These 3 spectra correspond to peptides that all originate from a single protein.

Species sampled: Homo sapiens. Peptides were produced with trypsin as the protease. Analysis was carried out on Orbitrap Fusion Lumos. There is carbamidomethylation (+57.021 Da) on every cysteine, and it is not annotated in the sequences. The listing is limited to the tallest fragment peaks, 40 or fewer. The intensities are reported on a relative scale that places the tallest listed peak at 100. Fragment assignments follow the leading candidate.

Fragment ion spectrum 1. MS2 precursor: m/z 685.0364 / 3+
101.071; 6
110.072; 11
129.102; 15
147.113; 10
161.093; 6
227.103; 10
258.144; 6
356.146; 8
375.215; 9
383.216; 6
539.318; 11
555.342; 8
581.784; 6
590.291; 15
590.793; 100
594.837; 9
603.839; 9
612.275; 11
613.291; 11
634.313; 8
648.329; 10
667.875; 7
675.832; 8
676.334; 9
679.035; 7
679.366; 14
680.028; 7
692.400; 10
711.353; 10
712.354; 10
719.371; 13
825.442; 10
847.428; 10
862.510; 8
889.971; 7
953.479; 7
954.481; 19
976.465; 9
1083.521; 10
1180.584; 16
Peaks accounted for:
y1 +K	147.113
y7	648.329
y8 +A	719.371
y9 +Q	847.428
y10 +E	976.465
b4	555.342
b5 +H	692.400
b6++ +G	375.215
b7 +L	862.510
b9++ +SK	539.318
b10++ +E	603.839
b11++ +Q	667.875
b17++	889.971
y1-H2O	129.102
y2-NH3	258.144
b10-H2O++	594.837
parent-H2O+++	679.035
parent-NH3+++	679.366
Q immonium	101.071
H immonium	110.072
Top hit: RLWVHGLSKEQASASGAQK 0.99

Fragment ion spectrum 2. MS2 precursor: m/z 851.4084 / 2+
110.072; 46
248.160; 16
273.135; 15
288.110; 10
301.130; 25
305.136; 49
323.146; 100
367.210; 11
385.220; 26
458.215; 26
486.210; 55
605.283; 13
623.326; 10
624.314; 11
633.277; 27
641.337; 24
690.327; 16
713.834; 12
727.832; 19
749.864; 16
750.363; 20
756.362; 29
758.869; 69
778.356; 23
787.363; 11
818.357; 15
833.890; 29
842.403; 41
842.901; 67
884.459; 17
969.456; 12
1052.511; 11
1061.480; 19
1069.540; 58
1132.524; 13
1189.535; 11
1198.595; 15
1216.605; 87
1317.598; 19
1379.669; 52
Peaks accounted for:
y2 +TK	248.160
y3 +H	385.220
y5 +QQ	641.337
y6 +D	756.362
y7 +K	884.459
y9 +GQ	1069.540
y10 +F	1216.605
y11 +Y	1379.669
y12++ +H	758.869
b3 +GQH	323.146
b4 +Y	486.210
b5 +F	633.277
b7 +GQ	818.357
b9 +KD	1061.480
b10 +Q	1189.535
b11 +Q	1317.598
b12++ +H	727.832
b13++ +T	778.356
y3-H2O	367.210
y5-H2O	623.326
y5-NH3	624.314
y9-NH3	1052.511
y10-H2O	1198.595
y12-H2O++	749.864
b3-H2O	305.136
a4	458.215
a5	605.283
parent-H2O++	842.403
parent-NH3++	842.901
int. HY-CO	273.135
int. HY	301.130
H immonium	110.072
y12-H2O++ isotope	750.363
Top hit: GQHYFGQKDQQHTK 0.99

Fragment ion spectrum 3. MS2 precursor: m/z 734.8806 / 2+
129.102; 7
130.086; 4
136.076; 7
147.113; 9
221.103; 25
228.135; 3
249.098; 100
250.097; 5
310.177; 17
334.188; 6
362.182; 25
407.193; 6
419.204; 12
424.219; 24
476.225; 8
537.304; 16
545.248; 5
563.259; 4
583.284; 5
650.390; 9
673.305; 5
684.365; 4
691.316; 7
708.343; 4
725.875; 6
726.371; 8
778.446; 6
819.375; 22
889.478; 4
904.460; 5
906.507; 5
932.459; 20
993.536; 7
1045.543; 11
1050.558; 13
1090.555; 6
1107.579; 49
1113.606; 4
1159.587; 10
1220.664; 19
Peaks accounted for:
y1 +K	147.113
y2 +Y	310.177
y3 +N	424.219
y4 +L	537.304
y5 +L	650.390
y6 +Q	778.446
y7 +Q	906.507
y8 +S	993.536
y9 +G	1050.558
y10 +G	1107.579
y11 +L	1220.664
b2 +[-17.0265]-QH	249.098
b3 +L	362.182
b4 +G	419.204
b5 +G	476.225
b6 +S	563.259
b7 +Q	691.316
b8 +Q	819.375
b9 +L	932.459
b10 +L	1045.543
b11 +N	1159.587
y1-H2O	129.102
y1-NH3	130.086
y3-NH3	407.193
y7-NH3	889.478
y10-NH3	1090.555
b6-H2O	545.248
b7-H2O	673.305
a2	221.103
a3	334.188
a9	904.460
parent-H2O++	725.875
parent-NH3++	726.371
int. LN	228.135
Y immonium	136.076
Top hit: [-17.0265]-QHLGGSQQLLNYK 0.99

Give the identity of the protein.
Semenogelin-2 (SEMG2, Q02383).

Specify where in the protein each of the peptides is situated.
GQHYFGQKDQQHTK (45-58), QHLGGSQQLLNYK (98-110), RLWVHGLSKEQASASGAQK (165-183).

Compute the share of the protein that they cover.
A total of 46 of 582 residues (8%).